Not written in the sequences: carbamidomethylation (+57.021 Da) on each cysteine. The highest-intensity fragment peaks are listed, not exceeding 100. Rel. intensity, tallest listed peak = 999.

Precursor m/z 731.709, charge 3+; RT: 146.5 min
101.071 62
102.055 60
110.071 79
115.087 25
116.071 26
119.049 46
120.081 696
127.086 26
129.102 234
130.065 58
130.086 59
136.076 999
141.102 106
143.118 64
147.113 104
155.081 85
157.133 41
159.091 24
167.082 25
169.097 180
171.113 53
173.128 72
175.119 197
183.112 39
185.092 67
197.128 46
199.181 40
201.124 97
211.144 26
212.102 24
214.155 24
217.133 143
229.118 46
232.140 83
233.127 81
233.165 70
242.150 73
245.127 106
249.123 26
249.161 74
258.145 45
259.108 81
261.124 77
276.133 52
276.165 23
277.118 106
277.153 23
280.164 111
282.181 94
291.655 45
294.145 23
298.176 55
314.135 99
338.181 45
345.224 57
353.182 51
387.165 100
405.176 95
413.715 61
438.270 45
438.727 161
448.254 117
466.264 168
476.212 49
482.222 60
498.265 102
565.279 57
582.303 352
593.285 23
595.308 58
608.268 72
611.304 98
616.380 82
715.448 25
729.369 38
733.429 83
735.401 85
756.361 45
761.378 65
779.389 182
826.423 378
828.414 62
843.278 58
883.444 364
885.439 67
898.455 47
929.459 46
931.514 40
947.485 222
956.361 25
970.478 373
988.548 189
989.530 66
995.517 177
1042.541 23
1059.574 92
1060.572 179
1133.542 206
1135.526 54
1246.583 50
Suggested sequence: PAPSLPTDPALYSGPFPFYR (confident, 99%)
Formula: C106H149N23O28
Share of listed intensity explained: 64%
Bonds covered: 13 of 19
Protein match: Decapping and exoribonuclease protein (DXO, O77932)
Protein's organism: Homo sapiens
Precursor neutral mass: 2192.105 Da
Stretches of unproven order: P1-A2, P3-S4, P6-D8, P9-A10, P17-F18
Fragment annotation:
ion	m/z
y1	175.119
y2	338.181
y4	582.303
y4^2+	291.655
y5	729.369
y6	826.423
y6^2+	413.715
y7	883.444
y8	970.478
y9	1133.542
b2	169.097
b4	353.182
b5	466.264
b8	779.389
b10	947.485
b11	1060.572
y4-NH3	565.279
y13-H2O^2+	756.361
b5-H2O	448.254
b8-H2O	761.378
a2	141.102
a5	438.270
internal GP-CO	127.086
internal GP	155.081
internal PS-H2O	167.082
internal SL-CO	173.128
internal SL-H2O	183.112
internal PS	185.092
internal SL	201.124
internal LP	211.144
internal PF-CO	217.133
internal PF	245.127
internal LY-CO	249.161
internal LY	277.153
internal PSL-H2O	280.164
internal PAL	282.181
internal PSL	298.176
internal PTD	314.135
internal YSGP	405.176
internal PTDPA	482.222
internal PTDPAL	595.308
internal PSLPTD	611.304
F immonium	120.081
Y immonium	136.076

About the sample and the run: The sample under study is from Homo sapiens. Conditions of this sample: strain: primary erythroid progenitor (CFU-E) cells; material: whole cell lysate; clinical group: healthy donor; treatment: unstimulated, growth factor deprived; method: label-free LC-MS/MS, Q Exactive. Peptides were produced with trypsin as the protease. Note that fragmentation was by HCD.